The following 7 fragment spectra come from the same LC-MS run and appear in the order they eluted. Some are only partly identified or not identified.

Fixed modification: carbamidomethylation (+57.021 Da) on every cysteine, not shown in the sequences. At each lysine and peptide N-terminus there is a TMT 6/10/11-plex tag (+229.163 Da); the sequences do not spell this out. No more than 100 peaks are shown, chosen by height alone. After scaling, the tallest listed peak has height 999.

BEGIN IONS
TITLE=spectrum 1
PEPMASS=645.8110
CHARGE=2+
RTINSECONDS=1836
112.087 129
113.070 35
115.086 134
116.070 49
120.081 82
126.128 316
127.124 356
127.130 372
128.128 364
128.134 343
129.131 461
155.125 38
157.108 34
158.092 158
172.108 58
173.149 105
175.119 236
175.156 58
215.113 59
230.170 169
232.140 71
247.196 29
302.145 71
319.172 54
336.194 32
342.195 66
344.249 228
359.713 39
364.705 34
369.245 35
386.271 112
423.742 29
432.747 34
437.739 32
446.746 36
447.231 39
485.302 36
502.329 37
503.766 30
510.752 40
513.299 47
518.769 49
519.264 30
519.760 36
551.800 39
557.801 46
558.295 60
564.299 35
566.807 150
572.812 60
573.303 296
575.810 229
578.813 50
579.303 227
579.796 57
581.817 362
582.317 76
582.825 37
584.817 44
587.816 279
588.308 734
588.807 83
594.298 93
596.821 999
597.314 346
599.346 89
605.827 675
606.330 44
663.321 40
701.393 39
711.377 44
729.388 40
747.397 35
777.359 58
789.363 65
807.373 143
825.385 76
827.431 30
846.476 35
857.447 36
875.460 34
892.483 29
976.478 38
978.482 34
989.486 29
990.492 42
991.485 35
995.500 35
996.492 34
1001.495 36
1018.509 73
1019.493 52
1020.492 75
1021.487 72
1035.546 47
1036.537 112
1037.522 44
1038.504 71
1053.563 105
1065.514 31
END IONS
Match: RGSS[+79.9663]FQSGR
Estimated probability: 0.98
Other candidates: -
Precursor error: -0.5 ppm
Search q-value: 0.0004
Source protein: Exocyst complex component 2 (EXOC2, Q96KP1)
Order taken from the database: G2-S4
Interpreted peaks: 112.087 is imm(R-NH3) | 120.081 is imm(F) | 126.128 is tag reporter | 127.124 is tag reporter | 127.130 is tag reporter | 128.128 is tag reporter | 128.134 is tag reporter | 129.131 is tag reporter | 157.108 is y1-H2O | 158.092 is y1-NH3 | 175.119 is y1 | 215.113 is y2-NH3 | 230.170 is intact tag | 232.140 is y2 | 302.145 is y3-NH3 | 319.172 is y3 | 386.271 is b1 | 437.739 is b6-H3PO4++ | 447.231 is y4 | 502.329 is a3 | 513.299 is b3-NH3 | 594.298 is y5 | 596.821 is parent-H3PO4++ | 599.346 is b4-H3PO4 | 663.321 is y6-H3PO4 | 807.373 is y8-H3PO4

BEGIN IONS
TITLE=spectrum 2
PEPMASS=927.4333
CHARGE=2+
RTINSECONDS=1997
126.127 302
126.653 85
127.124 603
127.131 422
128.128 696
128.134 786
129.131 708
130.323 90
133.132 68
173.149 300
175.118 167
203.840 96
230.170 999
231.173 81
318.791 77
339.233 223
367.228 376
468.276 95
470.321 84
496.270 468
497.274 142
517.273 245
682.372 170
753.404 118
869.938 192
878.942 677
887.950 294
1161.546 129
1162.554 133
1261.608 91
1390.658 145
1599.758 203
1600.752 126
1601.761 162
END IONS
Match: HEVSASTQST[+79.9663]PASSR
Estimated probability: 0.55
Other candidates: HEVSAS[+79.9663]TQSTPASSR 0.15; HEVSASTQS[+79.9663]TPASSR 0.15; HEVSAST[+79.9663]QSTPASSR 0.10
Localization is not certain.
Source protein: Spectrin beta chain, non-erythrocytic 1 (SPTBN1, Q01082)
Interpreted peaks for the leading candidate: 126.127 is tag reporter | 127.124 is tag reporter | 127.131 is tag reporter | 128.128 is tag reporter | 128.134 is tag reporter | 129.131 is tag reporter | 175.118 is y1 | 230.170 is intact tag | 231.173 is intact tag 13C | 339.233 is a1 | 367.228 is b1 | 468.276 is a2 | 496.270 is b2 | 497.274 is b2 13C | 517.273 is y5 | 682.372 is b4 | 753.404 is b5 | 1161.546 is y12-H3PO4 | 1162.554 is y12-H3PO4 13C

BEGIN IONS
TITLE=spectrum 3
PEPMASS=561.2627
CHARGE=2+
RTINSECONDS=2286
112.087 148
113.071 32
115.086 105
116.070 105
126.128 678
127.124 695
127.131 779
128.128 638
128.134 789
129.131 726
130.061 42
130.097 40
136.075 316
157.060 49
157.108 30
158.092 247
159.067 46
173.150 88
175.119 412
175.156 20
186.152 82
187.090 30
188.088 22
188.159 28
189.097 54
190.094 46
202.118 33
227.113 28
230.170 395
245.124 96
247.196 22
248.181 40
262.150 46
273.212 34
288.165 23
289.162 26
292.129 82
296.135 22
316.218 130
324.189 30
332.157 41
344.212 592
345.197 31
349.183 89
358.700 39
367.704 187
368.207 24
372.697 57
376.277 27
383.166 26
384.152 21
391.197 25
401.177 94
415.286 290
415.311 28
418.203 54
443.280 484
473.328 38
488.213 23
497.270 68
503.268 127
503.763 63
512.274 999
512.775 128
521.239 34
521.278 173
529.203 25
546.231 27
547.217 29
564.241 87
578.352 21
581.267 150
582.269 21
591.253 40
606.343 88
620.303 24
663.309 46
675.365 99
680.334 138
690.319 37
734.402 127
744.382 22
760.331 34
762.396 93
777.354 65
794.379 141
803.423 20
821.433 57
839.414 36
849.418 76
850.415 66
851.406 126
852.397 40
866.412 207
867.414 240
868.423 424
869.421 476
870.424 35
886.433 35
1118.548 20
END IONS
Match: NVYS[+79.9663]SSR
Estimated probability: 0.98
Other candidates: -
Precursor error: -0.8 ppm
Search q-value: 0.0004
Source protein: Serine/arginine-rich splicing factor 10 (SRSF10, O75494)
Order taken from the database: none
Interpreted peaks: 112.087 is imm(R-NH3) | 126.128 is tag reporter | 127.124 is tag reporter | 127.131 is tag reporter | 128.128 is tag reporter | 128.134 is tag reporter | 129.131 is tag reporter | 136.075 is imm(Y) | 157.108 is y1-H2O | 158.092 is y1-NH3 | 175.119 is y1 | 230.170 is intact tag | 245.124 is y2-NH3 | 262.150 is y2 | 316.218 is a1 | 332.157 is y3-NH3 | 344.212 is b1 | 349.183 is y3 | 415.286 is a2 | 418.203 is y4-H3PO4 | 443.280 is b2 | 512.274 is parent-H3PO4++ | 512.775 is parent-H3PO4++ 13C | 578.352 is a3 | 581.267 is y5-H3PO4 | 582.269 is y5-H3PO4 13C | 606.343 is b3 | 675.365 is b4-H3PO4 | 680.334 is y6-H3PO4 | 762.396 is b5-H3PO4

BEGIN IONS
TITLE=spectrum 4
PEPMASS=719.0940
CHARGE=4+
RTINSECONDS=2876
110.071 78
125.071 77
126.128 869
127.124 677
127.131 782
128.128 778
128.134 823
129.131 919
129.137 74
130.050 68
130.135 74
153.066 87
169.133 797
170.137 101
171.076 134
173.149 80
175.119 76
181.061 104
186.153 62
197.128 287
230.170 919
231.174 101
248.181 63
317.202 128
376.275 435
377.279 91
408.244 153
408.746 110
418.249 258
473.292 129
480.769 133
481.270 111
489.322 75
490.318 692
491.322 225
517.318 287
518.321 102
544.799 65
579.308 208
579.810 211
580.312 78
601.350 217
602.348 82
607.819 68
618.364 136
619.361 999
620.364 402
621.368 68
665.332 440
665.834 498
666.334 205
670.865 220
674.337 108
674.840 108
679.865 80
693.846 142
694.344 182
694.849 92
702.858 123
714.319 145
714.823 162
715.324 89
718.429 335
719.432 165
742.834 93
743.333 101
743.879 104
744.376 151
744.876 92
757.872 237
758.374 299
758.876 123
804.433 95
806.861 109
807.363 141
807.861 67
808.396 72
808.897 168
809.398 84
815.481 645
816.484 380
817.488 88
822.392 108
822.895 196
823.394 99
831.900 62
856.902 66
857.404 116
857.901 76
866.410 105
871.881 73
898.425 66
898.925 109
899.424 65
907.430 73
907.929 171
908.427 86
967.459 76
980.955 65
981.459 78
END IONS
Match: STVTGERQS[+79.9663]GDGQESTEPVENK
Estimated probability: 0.99
Other candidates: -
Precursor error: -0.8 ppm
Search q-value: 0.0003
Source protein: Protein CASC3 (CASC3, O15234)
Order taken from the database: G5-E6, S9-D11, E14-E17, P18-V19
Interpreted peaks: 126.128 is tag reporter | 127.124 is tag reporter | 127.131 is tag reporter | 128.128 is tag reporter | 128.134 is tag reporter | 129.131 is tag reporter | 129.137 is tag reporter | 130.135 is tag reporter | 169.133 is internal-PV-CO | 170.137 is internal-PV-CO 13C | 197.128 is internal-PV | 230.170 is intact tag | 231.174 is intact tag 13C | 317.202 is b1 | 376.275 is y1 | 377.279 is y1 13C | 408.244 is y5++ | 408.746 is y5++ 13C | 418.249 is b2 | 473.292 is y2-NH3 | 480.769 is b7++ | 481.270 is b7++ 13C | 489.322 is a3 | 490.318 is y2 | 491.322 is y2 13C | 517.318 is b3 | 518.321 is b3 13C | 544.799 is b8++ | 579.308 is b9-H3PO4++ | 579.810 is b9-H3PO4++ 13C | 580.312 is b9-H3PO4++ 13C2 | 601.350 is y3-H2O | 602.348 is y3-H2O 13C | 607.819 is b10-H3PO4++ | 618.364 is b4 | 619.361 is y3 | 620.364 is y3 13C | 621.368 is y3 13C2 | 665.332 is b11-H3PO4++ | 665.834 is b11-H3PO4++ 13C | 666.334 is b11-H3PO4++ 13C2 | 693.846 is b12-H3PO4++ | 694.344 is b12-H3PO4++ 13C | 694.849 is b12-H3PO4++ 13C2 | 714.319 is b11++ | 714.823 is b11++ 13C | 715.324 is b11++ 13C2 | 742.834 is b12++ | 743.333 is b12++ 13C | 757.872 is b13-H3PO4++ | 758.374 is b13-H3PO4++ 13C | 758.876 is b13-H3PO4++ 13C2 | 804.433 is b6 | 806.861 is b13++ | 807.363 is b13++ 13C | 807.861 is b13++ 13C2 | 815.481 is y5 | 816.484 is y5 13C | 817.488 is y5 13C2 | 822.392 is b14-H3PO4++ | 822.895 is b14-H3PO4++ 13C | 823.394 is b14-H3PO4++ 13C2 | 980.955 is b17-H3PO4++ | 981.459 is b17-H3PO4++ 13C

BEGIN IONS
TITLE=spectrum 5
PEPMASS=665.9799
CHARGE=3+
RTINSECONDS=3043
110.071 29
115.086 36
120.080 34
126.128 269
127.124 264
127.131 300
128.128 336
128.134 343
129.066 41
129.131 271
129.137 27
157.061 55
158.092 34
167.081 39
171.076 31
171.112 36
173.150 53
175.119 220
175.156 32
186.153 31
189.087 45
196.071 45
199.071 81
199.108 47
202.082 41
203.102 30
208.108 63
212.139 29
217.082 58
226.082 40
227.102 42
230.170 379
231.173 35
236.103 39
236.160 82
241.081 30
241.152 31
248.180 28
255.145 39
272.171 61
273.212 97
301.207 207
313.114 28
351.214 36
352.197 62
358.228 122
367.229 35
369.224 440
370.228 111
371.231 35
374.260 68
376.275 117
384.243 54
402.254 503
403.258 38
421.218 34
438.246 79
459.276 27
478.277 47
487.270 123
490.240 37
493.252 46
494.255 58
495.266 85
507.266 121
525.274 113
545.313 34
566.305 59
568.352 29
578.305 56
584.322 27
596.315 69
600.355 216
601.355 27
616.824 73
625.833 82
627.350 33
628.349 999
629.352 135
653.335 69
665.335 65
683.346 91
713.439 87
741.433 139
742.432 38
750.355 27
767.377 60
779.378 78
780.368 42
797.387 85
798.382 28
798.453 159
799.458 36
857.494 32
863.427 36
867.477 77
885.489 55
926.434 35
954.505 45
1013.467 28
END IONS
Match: ATPELGSSENSASS[+79.9663]PPR
Estimated probability: 0.95
Other candidates: -
Precursor error: +1.5 ppm
Source protein: Fanconi anemia group J protein (BRIP1, Q9BX63)
Order taken from the database: P3-E4, S8-S14
Interpreted peaks: 126.128 is tag reporter | 127.124 is tag reporter | 127.131 is tag reporter | 128.128 is tag reporter | 128.134 is tag reporter | 129.131 is tag reporter | 129.137 is tag reporter | 158.092 is y1-NH3 | 171.112 is internal-LG | 175.119 is y1 | 189.087 is internal-SE-CO | 199.071 is internal-SE-H2O | 199.108 is internal-TP | 202.082 is internal-NS | 217.082 is internal-SE | 227.102 is internal-PE | 230.170 is intact tag | 231.173 is intact tag 13C | 255.145 is y2-NH3 | 272.171 is y2 | 273.212 is a1 | 301.207 is b1 | 351.214 is y3-H2O | 352.197 is y3-NH3 | 369.224 is y3 | 370.228 is y3 13C | 371.231 is y3 13C2 | 374.260 is a2 | 384.243 is b2-H2O | 402.254 is b2 | 403.258 is b2 13C | 438.246 is y4-H3PO4 | 525.274 is y5-H3PO4 | 596.315 is y6-H3PO4 | 600.355 is a4 | 601.355 is a4 13C | 628.349 is b4 | 629.352 is b4 13C | 683.346 is y7-H3PO4 | 713.439 is a5 | 741.433 is b5 | 742.432 is b5 13C | 797.387 is y8-H3PO4 | 798.453 is b6 | 799.458 is b6 13C | 857.494 is a7 | 867.477 is b7-H2O | 885.489 is b7 | 926.434 is y9-H3PO4 | 954.505 is b8-H2O | 1013.467 is y10-H3PO4

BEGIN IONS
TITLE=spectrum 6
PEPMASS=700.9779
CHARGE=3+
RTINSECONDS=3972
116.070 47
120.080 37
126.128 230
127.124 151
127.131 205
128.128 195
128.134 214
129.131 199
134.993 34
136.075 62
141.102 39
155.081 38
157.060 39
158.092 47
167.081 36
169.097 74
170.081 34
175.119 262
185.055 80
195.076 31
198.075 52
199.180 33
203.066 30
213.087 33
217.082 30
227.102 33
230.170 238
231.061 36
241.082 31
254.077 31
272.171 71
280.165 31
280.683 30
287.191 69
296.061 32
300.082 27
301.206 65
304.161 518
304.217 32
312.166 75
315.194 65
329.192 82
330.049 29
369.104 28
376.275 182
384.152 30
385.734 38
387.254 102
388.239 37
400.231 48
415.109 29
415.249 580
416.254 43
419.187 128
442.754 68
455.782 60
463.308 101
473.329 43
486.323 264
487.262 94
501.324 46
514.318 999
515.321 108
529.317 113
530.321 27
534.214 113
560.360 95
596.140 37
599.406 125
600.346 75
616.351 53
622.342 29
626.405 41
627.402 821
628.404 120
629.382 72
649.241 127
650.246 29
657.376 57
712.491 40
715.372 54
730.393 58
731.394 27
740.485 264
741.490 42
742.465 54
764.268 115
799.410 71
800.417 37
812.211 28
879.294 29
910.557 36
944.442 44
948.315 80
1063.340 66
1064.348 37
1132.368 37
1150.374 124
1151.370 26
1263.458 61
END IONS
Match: GQVIIISDS[+79.9663]DDDDDER
Estimated probability: 0.90
Other candidates: GQVIIIS[+79.9663]DSDDDDDER 0.05
Localization is not certain.
Precursor error: +0.9 ppm
Source protein: Probable helicase senataxin (SETX, Q7Z333)
Order taken from the database: I6-S9
Interpreted peaks for the leading candidate: 126.128 is tag reporter | 127.124 is tag reporter | 127.131 is tag reporter | 128.128 is tag reporter | 128.134 is tag reporter | 129.131 is tag reporter | 158.092 is y1-NH3 | 175.119 is y1 | 185.055 is internal-SD-H2O | 203.066 is internal-SD | 230.170 is intact tag | 231.061 is internal-DD | 287.191 is b1 | 304.161 is y2 | 387.254 is a2 | 415.249 is b2 | 416.254 is b2 13C | 419.187 is y3 | 486.323 is a3 | 514.318 is b3 | 515.321 is b3 13C | 534.214 is y4 | 599.406 is a4 | 627.402 is b4 | 628.404 is b4 13C | 649.241 is y5 | 650.246 is y5 13C | 712.491 is a5 | 740.485 is b5 | 741.490 is b5 13C | 764.268 is y6 | 879.294 is y7 | 948.315 is y8-H3PO4 | 1063.340 is y9-H3PO4 | 1064.348 is y9-H3PO4 13C | 1150.374 is y10-H3PO4 | 1151.370 is y10-H3PO4 13C | 1263.458 is y11-H3PO4

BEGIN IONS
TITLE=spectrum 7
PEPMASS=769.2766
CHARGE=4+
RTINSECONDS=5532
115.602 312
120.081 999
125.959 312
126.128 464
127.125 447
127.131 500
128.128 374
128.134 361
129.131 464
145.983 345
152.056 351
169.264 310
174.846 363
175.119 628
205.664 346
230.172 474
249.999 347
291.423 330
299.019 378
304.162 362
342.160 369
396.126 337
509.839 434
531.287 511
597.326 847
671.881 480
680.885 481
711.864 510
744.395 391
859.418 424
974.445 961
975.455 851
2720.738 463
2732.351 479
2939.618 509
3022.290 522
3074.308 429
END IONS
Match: YFGFDDLS[+79.9663]ES[+79.9663]EDDEDDDCQVER
Estimated probability: 0.90
Other candidates: -
Precursor error: -5.3 ppm
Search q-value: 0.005
Source protein: Wings apart-like protein homolog (WAPL, Q7Z5K2)
Order taken from the database: Y1-G3, L7-C18, Q19-V20
Interpreted peaks: 120.081 is imm(F) | 126.128 is tag reporter | 127.125 is tag reporter | 127.131 is tag reporter | 128.128 is tag reporter | 128.134 is tag reporter | 129.131 is tag reporter | 175.119 is y1 | 230.172 is intact tag | 304.162 is y2 | 531.287 is y4 | 597.326 is b3 | 744.395 is b4 | 859.418 is b5 | 974.445 is b6 | 975.455 is b6 13C

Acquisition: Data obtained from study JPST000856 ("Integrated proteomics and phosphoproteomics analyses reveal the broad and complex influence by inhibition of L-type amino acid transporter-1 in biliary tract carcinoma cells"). Species of origin: Homo sapiens. Sample details: strain: KKU-055; material: biliary tract cancer cells; extract: IMAC phosphopeptide enrichment. Enzymatic digestion was performed using trypsin. Data acquired on Q Exactive.